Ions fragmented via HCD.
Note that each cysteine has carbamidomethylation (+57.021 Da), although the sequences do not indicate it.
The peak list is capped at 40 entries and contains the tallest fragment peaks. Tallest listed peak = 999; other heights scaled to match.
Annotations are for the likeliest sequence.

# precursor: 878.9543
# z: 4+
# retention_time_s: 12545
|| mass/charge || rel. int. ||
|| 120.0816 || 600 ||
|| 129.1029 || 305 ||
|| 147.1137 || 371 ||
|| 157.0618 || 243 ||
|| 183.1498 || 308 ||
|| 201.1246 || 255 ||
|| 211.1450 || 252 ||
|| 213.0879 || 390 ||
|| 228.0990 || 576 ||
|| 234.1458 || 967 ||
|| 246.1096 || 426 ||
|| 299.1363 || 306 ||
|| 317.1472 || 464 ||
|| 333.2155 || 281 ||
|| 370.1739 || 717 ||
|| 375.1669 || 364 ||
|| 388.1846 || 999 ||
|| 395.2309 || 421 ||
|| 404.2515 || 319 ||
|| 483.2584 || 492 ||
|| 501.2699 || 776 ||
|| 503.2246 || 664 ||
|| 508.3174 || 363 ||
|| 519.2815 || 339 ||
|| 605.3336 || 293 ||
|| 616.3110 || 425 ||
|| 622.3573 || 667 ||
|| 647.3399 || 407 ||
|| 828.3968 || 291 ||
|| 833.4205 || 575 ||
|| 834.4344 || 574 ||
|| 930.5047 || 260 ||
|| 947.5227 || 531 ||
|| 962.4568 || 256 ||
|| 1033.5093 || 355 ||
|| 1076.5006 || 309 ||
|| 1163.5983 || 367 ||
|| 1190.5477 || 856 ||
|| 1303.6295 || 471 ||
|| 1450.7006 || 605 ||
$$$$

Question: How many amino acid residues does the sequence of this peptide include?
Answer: Residues: 32.

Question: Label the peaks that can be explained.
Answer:
147.1137,y1 +K
234.1458,y2 +S
333.2155,y3 +V
404.2515,y4 +A
519.2815,y5 +D
647.3399,y6 +Q
833.4205,y7 +W
962.4568,y8 +E
1076.5006,y9 +N
1190.5477,y10 +N
1303.6295,y11 +I
1450.7006,y12 +F
1033.5093,y17^2
246.1096,b3 +SSA
317.1472,b4 +A
388.1846,b5 +A
501.2699,b6 +L
129.1029,y1-18
157.0618,b2-18
228.0990,b3-18
299.1363,b4-18
370.1739,b5-18
483.2584,b6-18
183.1498,int(LP-28)
211.1450,int(LP)
213.0879,int(PD)
375.1669,int(PYN)
395.2309,int(LPSP)
503.2246,int(PYNQ)
508.3174,int(PSPIL)
616.3110,int(PYNQL)
622.3573,int(PSPILN)
120.0816,imm. F

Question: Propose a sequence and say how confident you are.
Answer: SSAAALPSPILNPDIPYNQLFINNEWQDAVSK, confident